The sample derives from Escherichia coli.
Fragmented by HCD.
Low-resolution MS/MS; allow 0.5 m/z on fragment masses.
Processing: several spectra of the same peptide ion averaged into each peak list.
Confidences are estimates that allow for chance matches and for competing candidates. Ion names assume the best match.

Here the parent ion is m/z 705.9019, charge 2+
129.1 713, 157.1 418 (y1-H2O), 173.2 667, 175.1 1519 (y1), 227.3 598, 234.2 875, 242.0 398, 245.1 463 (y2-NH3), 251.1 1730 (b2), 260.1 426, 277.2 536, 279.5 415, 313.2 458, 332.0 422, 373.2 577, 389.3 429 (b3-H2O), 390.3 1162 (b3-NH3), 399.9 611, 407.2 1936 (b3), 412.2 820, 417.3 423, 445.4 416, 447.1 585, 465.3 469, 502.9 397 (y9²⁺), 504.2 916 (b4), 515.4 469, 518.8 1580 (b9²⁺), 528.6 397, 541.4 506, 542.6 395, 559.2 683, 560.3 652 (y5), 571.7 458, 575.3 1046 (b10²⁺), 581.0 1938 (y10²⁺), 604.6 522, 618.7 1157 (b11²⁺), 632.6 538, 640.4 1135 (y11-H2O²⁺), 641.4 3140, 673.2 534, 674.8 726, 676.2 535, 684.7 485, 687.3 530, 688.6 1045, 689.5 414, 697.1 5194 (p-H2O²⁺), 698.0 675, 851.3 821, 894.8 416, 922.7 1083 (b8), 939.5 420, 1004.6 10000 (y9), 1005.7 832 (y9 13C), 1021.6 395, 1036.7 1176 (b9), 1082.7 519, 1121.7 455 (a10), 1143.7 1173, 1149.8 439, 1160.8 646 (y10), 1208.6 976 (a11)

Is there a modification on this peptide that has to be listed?
No modifications to list.

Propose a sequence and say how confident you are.
LHRPYLAANLSR, 99%

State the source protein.
Uncharacterized protein YbjX (ybjX, P75829), residues 96 to 107.

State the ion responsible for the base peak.
m/z 1004.6 is identified as y9, representing the last 9 residues (PYLAANLSR), charge 1+.

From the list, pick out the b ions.
b2, b3, b4, b8, b9, b10 and b11.